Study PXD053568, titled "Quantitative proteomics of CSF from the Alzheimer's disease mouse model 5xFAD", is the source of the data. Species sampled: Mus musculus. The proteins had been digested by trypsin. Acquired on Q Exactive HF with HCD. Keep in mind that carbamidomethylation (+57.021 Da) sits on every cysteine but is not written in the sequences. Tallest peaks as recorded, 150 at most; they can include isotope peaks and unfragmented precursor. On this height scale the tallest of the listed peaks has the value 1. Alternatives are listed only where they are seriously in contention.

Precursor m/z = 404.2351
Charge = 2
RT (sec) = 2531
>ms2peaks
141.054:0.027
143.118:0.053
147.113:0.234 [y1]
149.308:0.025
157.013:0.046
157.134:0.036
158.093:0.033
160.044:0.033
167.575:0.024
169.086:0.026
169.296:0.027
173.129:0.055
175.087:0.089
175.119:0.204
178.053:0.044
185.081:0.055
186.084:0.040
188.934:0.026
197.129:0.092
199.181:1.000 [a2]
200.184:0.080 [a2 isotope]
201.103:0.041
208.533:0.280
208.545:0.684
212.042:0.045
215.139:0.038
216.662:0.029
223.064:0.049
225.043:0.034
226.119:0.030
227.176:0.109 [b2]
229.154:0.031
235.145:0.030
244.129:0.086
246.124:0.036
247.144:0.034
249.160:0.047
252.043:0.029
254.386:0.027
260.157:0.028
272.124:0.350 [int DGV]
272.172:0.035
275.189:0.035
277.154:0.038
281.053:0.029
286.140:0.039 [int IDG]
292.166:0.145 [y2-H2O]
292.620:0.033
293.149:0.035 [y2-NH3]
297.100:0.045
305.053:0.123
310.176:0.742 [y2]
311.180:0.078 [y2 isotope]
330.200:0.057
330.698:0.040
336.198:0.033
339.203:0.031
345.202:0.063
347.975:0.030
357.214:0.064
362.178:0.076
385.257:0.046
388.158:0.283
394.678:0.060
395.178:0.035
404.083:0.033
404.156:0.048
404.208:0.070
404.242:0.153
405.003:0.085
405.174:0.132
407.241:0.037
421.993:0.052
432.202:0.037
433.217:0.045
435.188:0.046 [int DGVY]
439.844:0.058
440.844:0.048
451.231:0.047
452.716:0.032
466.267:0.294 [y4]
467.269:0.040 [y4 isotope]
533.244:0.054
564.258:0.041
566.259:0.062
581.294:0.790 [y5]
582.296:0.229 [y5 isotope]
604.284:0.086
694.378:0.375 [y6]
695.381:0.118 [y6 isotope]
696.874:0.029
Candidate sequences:
1) LIDGVYK - good
Mods: none; Elemental formula: C38H62N8O11; Precursor error: +2.3 ppm; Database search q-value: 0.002; Protein: Inter-alpha-trypsin inhibitor heavy chain H5 (Itih5, Q8BJD1); Species: Mus musculus; Observed mass: 806.456 Da; Residues the ladder does not order: G4-V5